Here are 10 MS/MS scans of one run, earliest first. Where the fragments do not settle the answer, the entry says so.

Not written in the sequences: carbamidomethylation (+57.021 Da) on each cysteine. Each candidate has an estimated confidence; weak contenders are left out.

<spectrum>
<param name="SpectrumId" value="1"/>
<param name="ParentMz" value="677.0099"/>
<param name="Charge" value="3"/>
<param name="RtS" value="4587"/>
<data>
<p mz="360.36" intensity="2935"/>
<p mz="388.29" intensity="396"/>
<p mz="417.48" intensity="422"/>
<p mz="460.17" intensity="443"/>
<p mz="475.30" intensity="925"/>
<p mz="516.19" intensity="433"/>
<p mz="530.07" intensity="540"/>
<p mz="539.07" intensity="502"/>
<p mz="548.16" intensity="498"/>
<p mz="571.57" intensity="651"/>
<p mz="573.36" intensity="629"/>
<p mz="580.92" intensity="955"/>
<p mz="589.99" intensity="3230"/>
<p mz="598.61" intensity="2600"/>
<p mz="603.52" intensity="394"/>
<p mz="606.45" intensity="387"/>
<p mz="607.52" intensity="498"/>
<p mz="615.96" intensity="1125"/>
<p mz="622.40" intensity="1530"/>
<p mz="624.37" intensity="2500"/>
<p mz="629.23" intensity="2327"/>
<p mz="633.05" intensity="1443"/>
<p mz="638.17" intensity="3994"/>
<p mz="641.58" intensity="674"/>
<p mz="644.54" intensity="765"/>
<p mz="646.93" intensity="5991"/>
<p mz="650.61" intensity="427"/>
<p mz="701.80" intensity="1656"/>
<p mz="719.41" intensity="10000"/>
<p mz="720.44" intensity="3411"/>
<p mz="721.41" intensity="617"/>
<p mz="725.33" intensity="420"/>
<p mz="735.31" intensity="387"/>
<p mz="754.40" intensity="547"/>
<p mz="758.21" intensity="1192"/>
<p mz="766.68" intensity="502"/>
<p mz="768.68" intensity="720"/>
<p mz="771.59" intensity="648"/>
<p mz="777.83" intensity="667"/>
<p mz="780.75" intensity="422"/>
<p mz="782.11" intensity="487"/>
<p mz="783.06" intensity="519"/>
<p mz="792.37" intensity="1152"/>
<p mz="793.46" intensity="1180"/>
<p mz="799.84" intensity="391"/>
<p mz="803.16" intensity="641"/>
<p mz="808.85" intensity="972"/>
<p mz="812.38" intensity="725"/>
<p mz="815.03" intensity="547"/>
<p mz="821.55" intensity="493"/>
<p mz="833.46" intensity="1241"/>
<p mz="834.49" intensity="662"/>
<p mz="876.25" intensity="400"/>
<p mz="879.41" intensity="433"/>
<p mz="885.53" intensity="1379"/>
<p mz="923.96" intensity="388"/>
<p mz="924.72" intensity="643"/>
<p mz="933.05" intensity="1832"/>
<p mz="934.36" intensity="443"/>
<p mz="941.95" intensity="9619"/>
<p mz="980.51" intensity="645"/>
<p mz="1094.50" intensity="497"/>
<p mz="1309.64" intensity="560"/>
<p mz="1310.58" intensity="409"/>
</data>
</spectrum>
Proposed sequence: DALLHNQSTNTNPFSKLQ selected as M+1
Confidence in the match: 55%
Alternatives: DALLHNQSTN[+0.9840]TNPFSKLQ 35%; DALLHNQSTNTN[+0.9840]PFSKLQ 5%
Peak identities, assuming the first: 360.36 = y6 2+ | 388.29 = y3 | 475.30 = y4 | 598.61 = b11 2+ | 622.40 = y5 | 719.41 = y6 | 720.44 = y6 13C | 792.37 = b7 | 808.85 = y14 2+ | 833.46 = y7 | 834.49 = y7 13C | 879.41 = b8 | 941.95 = b17 2+ | 980.51 = b9 | 1094.50 = b10 | 1309.64 = b12 | 1310.58 = b12 13C

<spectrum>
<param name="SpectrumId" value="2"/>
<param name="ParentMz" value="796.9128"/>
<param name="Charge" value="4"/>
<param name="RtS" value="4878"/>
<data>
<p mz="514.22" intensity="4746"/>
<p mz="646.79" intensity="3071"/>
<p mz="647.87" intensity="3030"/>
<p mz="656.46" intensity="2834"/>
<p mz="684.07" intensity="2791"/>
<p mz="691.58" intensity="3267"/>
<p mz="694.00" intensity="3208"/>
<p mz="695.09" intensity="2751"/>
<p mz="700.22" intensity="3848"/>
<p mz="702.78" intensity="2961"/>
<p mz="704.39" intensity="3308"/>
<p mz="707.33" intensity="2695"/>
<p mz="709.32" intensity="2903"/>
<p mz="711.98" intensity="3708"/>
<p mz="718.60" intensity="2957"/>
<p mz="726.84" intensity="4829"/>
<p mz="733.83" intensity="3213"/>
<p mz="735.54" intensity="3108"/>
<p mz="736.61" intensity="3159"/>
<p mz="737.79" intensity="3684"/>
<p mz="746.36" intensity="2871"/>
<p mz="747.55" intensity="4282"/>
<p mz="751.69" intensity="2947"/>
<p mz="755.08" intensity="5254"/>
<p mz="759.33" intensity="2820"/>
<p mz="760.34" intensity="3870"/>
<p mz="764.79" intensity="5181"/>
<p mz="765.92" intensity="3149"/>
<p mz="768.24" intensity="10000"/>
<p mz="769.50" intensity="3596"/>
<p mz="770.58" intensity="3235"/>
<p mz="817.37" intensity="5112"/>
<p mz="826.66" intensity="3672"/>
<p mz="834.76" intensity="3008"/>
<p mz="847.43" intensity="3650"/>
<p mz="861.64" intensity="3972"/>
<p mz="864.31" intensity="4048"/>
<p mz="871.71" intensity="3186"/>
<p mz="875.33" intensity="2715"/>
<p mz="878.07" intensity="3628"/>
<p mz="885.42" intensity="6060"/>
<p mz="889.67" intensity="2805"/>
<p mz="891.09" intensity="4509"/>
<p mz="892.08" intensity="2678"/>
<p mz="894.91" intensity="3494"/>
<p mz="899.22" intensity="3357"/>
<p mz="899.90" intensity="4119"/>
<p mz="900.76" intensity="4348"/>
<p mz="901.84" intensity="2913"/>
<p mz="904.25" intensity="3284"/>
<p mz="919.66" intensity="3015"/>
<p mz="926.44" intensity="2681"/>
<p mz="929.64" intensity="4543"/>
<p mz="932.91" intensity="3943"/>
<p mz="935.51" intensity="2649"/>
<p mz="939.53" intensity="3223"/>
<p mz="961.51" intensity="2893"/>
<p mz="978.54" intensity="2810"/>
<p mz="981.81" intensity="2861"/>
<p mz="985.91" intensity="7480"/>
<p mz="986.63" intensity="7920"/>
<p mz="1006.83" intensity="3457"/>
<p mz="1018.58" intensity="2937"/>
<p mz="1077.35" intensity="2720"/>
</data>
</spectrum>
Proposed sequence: DRIEPRPTSIEKEVFPAMVNDKQLHSF selected as M+1
Confidence in the match: 90%
PTMs: none
Chemical formula: C141H223N39O43S
Peak identities: 514.22 = b4 | 759.33 = y6

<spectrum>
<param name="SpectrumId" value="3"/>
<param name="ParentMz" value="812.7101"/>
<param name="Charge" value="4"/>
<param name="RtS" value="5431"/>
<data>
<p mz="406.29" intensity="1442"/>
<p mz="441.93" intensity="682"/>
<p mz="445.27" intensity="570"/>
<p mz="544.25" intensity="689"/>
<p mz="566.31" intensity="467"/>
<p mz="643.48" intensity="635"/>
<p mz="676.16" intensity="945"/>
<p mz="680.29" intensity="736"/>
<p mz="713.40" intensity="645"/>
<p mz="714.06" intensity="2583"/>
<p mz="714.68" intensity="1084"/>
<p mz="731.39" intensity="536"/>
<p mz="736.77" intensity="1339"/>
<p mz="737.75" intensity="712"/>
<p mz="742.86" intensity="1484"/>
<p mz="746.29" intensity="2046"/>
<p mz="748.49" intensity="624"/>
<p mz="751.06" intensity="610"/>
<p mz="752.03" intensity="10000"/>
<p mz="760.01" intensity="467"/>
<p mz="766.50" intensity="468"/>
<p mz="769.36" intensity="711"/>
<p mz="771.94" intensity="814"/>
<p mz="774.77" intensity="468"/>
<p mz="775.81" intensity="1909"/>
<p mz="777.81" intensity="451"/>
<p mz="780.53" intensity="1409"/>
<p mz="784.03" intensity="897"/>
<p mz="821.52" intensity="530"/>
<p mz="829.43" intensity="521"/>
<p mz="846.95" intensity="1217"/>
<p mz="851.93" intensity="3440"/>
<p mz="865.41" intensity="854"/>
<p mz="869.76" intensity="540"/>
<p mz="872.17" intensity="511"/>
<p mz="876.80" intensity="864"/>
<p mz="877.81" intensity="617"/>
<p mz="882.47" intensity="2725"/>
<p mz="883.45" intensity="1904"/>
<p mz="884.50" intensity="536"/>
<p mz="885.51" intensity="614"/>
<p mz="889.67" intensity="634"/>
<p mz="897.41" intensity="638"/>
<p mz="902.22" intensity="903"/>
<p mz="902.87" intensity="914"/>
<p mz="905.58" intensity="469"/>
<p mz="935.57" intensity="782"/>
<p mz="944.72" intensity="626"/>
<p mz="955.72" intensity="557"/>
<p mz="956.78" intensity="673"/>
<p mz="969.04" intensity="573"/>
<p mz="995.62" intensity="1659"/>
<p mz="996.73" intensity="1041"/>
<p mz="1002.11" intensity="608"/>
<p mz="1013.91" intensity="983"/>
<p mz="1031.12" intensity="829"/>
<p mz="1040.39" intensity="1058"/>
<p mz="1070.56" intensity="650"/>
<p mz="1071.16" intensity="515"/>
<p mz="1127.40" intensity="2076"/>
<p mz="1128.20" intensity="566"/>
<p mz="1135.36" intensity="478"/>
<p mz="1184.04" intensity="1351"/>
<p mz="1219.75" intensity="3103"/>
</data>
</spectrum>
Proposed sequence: no confident match

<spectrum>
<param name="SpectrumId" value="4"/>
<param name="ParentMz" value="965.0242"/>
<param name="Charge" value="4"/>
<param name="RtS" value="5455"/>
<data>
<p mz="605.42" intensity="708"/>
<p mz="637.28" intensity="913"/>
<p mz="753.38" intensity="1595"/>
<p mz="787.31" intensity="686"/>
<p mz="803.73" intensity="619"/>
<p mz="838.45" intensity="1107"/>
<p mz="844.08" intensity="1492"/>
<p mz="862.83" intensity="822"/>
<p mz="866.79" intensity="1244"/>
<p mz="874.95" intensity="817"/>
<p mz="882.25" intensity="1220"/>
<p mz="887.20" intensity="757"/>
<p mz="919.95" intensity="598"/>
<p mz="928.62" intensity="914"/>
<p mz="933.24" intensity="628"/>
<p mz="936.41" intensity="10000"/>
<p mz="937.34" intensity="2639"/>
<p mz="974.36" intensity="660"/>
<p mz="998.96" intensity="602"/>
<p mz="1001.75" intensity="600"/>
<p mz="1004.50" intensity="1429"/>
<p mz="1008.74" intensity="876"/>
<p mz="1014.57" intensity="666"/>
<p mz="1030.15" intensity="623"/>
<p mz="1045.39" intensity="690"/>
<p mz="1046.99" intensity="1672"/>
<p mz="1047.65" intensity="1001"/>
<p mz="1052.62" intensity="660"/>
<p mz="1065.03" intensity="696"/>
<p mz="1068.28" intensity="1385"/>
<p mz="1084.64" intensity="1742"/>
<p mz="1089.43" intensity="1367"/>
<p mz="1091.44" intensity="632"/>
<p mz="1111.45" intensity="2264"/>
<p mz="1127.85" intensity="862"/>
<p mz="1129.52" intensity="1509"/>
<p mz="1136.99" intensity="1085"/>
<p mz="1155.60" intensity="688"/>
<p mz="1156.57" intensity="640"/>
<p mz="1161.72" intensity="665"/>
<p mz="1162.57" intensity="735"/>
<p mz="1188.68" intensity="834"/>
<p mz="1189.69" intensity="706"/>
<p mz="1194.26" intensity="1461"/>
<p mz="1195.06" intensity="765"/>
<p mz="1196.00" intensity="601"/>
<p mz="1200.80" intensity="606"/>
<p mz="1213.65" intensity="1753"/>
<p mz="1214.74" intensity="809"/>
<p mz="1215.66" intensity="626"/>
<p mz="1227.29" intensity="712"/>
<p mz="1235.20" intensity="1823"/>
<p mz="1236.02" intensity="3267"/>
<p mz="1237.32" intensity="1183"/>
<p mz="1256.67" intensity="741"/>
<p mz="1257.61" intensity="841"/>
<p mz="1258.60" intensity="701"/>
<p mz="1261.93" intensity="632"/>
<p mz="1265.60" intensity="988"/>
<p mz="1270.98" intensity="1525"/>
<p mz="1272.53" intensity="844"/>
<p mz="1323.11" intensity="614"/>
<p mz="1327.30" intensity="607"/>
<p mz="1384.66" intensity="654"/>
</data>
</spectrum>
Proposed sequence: DPVSKKVTAYVQAPDGTRITCVKGAPLWVLKTVEE selected as M+1
Confidence in the match: 90%
PTMs: only the fixed ones
Chemical formula: C173H283N45O52S
Peak identities: 605.42 = y5 | 637.28 = b6-H2O | 753.38 = y20 3+ | 838.45 = b8-NH3 | 1068.28 = y29 3+ | 1089.43 = b10 | 1129.52 = y20 2+ | 1188.68 = b11 | 1189.69 = b11 13C | 1194.26 = b22 2+ or b33 3+ | 1213.65 = y10 | 1214.74 = y10 13C | 1235.20 = y22 2+ | 1237.32 = b34 3+ | 1270.98 = y23 2+

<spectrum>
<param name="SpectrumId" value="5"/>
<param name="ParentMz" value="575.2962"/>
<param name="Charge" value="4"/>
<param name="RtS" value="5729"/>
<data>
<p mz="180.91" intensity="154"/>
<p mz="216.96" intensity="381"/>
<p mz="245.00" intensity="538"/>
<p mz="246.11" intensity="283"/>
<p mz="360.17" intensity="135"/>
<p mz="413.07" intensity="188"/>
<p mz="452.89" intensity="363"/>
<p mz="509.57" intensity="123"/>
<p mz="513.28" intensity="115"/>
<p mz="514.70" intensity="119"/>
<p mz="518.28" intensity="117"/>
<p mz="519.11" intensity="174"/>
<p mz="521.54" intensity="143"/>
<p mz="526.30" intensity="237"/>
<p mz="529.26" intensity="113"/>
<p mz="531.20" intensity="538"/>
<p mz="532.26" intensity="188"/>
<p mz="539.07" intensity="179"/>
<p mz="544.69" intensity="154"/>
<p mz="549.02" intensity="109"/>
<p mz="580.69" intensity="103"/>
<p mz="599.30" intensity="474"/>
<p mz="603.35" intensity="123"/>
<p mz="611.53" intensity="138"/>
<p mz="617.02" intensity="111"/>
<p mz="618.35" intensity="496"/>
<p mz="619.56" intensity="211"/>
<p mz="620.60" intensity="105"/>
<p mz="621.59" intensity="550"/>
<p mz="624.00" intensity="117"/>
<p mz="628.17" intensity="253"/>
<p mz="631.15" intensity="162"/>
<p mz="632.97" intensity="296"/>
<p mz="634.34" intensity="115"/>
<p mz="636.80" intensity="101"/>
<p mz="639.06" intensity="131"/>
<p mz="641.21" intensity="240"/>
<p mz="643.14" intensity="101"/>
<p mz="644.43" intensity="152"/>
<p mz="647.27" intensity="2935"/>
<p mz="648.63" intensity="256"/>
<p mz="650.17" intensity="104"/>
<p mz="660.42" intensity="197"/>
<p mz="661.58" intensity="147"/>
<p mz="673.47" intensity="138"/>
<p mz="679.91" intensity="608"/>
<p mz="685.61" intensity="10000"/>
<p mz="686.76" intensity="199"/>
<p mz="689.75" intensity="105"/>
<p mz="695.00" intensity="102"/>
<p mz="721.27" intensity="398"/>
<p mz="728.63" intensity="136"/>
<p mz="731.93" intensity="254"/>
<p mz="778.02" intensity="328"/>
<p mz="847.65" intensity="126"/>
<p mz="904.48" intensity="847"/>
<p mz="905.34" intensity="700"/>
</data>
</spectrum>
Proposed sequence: DEN[+0.9840]GSIKLFNKFPFEGVEVK
Confidence in the match: 95%
PTMs: deamidation on N3
Chemical formula: C106H160N24O33
Peak identities: 216.96 = a2 | 245.00 = b2 | 452.89 = y8 2+ | 526.30 = y9 2+ | 531.20 = y5 | 532.26 = y5 13C | 628.17 = y16 3+ | 647.27 = y11 2+ or y17 3+ | 685.61 = y18 3+ | 904.48 = y8

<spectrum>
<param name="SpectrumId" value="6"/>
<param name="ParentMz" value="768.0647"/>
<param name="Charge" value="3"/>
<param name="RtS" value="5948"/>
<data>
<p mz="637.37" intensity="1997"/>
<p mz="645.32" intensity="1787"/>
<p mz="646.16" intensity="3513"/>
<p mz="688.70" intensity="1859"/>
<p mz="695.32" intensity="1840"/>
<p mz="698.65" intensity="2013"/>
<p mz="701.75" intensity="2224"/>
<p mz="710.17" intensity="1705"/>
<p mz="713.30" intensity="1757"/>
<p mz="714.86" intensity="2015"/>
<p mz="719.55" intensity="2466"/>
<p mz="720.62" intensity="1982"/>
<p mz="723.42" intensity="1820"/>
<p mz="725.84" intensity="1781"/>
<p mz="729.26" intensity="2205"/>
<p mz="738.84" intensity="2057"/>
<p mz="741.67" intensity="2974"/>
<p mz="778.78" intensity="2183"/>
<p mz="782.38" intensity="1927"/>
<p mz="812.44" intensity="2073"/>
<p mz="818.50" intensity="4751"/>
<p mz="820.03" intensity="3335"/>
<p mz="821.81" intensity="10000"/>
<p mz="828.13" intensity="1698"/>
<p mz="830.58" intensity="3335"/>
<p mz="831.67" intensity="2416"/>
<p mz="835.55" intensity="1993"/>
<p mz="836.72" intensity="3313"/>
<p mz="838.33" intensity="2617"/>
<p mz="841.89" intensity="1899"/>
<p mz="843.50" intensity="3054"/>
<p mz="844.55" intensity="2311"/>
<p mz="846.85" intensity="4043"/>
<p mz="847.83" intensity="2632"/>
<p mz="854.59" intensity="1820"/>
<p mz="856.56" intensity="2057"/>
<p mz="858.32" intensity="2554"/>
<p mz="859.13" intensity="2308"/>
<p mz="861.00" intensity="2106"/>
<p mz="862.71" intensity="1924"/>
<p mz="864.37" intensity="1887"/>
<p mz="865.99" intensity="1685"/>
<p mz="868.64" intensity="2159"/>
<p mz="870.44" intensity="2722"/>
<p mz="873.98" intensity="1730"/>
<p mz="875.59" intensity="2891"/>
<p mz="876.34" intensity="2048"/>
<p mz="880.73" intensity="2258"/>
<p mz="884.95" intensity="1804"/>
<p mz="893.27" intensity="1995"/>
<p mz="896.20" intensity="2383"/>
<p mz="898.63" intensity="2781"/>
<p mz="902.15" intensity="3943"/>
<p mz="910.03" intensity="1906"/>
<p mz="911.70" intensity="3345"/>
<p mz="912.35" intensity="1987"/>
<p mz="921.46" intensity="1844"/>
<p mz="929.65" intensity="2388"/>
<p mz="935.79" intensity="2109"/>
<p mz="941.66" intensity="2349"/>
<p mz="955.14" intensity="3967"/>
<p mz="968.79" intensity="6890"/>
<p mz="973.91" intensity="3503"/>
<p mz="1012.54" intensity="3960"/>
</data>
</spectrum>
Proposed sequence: DAIGHIFASTAKTLEPSPVSPY selected as M+1
Confidence in the match: 50%
Peak identities: 646.16 = b19 3+ | 738.84 = y14 2+ | 870.44 = b17 2+ | 912.35 = b9 | 968.79 = b19 2+

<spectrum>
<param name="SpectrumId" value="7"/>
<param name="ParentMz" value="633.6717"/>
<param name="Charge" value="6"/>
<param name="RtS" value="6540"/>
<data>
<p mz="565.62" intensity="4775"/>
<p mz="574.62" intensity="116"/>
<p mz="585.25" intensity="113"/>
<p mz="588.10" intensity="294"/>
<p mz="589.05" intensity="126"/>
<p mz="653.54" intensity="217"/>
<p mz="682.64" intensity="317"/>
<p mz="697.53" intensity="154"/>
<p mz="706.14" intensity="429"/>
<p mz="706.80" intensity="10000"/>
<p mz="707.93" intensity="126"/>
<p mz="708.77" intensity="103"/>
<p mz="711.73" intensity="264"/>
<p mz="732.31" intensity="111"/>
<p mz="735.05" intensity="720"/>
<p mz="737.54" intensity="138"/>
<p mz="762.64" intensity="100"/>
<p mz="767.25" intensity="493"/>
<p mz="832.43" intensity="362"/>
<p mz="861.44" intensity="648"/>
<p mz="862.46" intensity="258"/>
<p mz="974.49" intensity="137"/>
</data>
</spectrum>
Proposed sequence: DQVEIFEIPDSTEWSVRFKRGTSMLIPKALRF selected as M+1
Confidence in the match: 60%
Peak identities: 861.44 = b7 | 862.46 = b7 13C

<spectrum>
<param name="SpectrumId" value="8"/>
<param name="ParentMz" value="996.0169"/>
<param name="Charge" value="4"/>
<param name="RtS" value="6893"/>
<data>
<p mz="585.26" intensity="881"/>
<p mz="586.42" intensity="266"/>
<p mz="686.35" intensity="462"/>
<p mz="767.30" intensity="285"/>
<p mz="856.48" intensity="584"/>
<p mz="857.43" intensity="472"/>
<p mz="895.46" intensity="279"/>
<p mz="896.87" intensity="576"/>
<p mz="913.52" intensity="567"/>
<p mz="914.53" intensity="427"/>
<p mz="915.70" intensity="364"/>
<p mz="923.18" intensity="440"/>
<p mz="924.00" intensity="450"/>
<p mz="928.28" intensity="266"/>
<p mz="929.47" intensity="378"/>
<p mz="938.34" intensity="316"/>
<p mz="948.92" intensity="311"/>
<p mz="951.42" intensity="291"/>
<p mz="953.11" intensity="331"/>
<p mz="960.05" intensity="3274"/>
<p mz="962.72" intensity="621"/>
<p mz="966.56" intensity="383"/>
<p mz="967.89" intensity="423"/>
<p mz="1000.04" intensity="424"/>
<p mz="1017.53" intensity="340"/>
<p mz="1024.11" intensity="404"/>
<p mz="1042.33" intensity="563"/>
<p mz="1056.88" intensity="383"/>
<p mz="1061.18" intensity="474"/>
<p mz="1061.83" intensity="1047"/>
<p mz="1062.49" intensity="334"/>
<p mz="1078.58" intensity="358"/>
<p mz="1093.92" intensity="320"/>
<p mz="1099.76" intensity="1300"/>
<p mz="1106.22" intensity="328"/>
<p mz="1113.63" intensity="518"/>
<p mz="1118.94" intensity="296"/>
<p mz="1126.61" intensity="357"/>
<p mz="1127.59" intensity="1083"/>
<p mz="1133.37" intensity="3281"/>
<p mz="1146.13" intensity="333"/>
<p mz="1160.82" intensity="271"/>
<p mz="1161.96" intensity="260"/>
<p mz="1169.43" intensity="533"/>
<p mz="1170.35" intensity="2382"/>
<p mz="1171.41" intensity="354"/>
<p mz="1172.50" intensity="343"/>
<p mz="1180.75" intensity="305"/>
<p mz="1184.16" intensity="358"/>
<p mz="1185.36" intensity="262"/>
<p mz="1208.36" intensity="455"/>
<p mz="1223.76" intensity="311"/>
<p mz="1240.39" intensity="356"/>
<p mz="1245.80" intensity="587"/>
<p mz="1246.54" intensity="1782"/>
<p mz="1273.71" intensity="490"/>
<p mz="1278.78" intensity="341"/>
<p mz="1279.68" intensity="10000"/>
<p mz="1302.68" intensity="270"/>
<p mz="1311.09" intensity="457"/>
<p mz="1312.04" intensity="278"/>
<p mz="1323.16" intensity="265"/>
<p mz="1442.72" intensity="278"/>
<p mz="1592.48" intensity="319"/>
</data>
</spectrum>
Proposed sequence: DAYVGGESGGLGKKVDWEAASFIPVSYVLAGGLTPKNVQ selected as M+1
Confidence in the match: 90%
PTMs: none
Chemical formula: C181H279N45O56
Peak identities: 585.26 = y5 | 586.42 = y5 13C | 686.35 = y6 | 856.48 = y8 | 895.46 = y9-H2O | 913.52 = y9 | 914.53 = y9 13C | 960.05 = b19 2+ | 966.56 = y10-H2O | 1311.09 = b26 2+

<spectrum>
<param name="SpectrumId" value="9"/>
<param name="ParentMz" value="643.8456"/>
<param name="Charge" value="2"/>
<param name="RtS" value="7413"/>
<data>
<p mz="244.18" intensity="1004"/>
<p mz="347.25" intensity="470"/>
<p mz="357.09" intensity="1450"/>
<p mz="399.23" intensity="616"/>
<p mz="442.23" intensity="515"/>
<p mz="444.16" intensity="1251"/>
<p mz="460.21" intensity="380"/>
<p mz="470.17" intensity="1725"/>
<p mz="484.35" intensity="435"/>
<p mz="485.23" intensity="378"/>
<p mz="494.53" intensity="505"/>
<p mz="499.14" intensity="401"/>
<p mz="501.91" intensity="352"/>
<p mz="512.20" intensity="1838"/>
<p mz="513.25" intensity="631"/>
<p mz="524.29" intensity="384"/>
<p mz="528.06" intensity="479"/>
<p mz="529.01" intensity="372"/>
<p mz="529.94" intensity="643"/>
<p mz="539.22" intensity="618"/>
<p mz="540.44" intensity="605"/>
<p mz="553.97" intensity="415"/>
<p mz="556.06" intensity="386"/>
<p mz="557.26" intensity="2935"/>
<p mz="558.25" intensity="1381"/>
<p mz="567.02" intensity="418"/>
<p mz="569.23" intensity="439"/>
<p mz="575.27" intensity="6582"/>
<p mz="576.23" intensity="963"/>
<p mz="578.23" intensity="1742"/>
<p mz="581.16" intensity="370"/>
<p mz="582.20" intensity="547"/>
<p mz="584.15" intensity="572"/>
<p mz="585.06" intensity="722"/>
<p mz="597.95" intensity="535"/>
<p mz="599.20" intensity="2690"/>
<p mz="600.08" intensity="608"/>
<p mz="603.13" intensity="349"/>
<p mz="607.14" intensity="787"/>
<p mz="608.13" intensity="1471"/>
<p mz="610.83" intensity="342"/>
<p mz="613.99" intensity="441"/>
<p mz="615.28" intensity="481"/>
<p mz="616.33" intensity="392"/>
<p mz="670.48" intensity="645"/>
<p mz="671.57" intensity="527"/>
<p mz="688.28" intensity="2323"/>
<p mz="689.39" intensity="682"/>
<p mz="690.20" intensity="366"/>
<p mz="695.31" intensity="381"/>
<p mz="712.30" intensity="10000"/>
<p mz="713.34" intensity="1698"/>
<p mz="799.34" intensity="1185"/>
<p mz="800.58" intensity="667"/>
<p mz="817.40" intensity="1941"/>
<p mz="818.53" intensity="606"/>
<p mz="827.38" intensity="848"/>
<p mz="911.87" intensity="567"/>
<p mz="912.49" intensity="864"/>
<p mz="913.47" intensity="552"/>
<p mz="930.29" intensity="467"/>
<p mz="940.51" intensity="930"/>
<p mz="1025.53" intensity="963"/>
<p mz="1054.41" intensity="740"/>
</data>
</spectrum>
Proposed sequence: DQIIEIDLNTL
Confidence in the match: 99%
PTMs: none
Chemical formula: C56H95N13O21
Termini: one end was not made by the enzyme
Peak identities: 244.18 = b2 | 347.25 = y3 | 357.09 = b3 | 460.21 = y4 | 470.17 = b4 | 557.26 = y5-H2O | 558.25 = y5-H2O 13C | 575.27 = y5 | 576.23 = y5 13C | 581.16 = b5-H2O | 582.20 = b5-NH3 | 599.20 = b5 | 600.08 = b5 13C | 688.28 = y6 | 689.39 = y6 13C | 695.31 = b6-NH3 | 712.30 = b6 | 713.34 = b6 13C | 799.34 = y7-H2O or a7 | 817.40 = y7 | 818.53 = y7 13C | 827.38 = b7 | 912.49 = y8-H2O or a8 | 940.51 = b8 | 1025.53 = y9-H2O | 1054.41 = b9

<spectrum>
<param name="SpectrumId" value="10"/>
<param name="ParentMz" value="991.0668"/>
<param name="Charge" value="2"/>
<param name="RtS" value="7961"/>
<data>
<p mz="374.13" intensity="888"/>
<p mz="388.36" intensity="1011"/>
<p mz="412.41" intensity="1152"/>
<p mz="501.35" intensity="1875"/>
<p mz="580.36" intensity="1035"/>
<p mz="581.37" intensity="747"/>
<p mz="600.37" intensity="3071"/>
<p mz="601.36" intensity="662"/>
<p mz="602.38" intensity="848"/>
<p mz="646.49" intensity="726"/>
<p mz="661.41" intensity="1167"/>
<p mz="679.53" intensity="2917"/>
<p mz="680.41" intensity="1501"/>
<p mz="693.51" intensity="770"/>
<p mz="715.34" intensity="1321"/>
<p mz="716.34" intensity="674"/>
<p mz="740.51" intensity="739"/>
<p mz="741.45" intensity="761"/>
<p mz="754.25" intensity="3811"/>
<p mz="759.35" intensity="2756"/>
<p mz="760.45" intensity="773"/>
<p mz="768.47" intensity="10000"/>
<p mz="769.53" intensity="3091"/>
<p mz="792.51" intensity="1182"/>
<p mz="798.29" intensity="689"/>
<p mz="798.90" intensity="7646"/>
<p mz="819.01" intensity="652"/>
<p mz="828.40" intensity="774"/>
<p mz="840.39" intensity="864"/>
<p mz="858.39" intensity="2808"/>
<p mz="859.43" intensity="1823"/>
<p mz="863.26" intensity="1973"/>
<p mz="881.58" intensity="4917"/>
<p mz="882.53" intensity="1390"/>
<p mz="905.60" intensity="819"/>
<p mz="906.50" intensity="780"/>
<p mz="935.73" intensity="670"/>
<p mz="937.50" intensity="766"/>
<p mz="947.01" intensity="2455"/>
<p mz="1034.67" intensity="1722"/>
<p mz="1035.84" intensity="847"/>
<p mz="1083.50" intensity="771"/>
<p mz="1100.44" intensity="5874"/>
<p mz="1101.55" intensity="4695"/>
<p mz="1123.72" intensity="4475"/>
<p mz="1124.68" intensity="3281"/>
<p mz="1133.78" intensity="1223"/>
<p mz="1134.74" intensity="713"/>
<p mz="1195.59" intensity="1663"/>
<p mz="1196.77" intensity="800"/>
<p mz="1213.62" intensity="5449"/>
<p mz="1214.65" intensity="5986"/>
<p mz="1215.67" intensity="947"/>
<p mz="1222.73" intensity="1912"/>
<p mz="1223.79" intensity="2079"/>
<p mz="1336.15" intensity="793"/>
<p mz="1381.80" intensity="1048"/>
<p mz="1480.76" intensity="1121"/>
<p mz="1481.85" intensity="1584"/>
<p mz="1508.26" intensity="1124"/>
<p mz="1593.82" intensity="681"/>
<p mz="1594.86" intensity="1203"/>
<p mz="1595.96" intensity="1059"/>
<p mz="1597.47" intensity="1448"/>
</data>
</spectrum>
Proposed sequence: [+42.0106]-DVEPYLVELLPAVIAKVA
Confidence in the match: 65%
Peak identities: 388.36 = y4 | 501.35 = y5 | 600.37 = y6 | 601.36 = y6 13C | 759.35 = b6 | 760.45 = b6 13C | 768.47 = y8 | 769.53 = y8 13C | 798.90 = y15 2+ | 840.39 = b7-H2O | 858.39 = b7 | 859.43 = b7 13C | 863.26 = y16 2+ | 881.58 = y9 | 882.53 = y9 13C | 1083.50 = b9-NH3 | 1100.44 = b9 | 1101.55 = b9 13C | 1123.72 = y11 | 1124.68 = y11 13C | 1195.59 = b10-H2O | 1196.77 = b10-H2O 13C | 1213.62 = b10 | 1222.73 = y12 | 1381.80 = b12 | 1480.76 = b13 | 1481.85 = y14-NH3 | 1593.82 = b14 | 1595.96 = y15

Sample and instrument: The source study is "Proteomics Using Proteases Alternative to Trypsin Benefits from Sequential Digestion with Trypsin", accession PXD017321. The sample is from Schizosaccharomyces pombe OY26. Sample conditions: strain: oy26; material: whole cell lysate; extract: in-gel digest with AspN. Digestion of the proteins employed Asp-N. Note that the data were acquired on LTQ Orbitrap Elite with CID fragmentation. Low-resolution MS/MS; allow 0.5 m/z on fragment masses.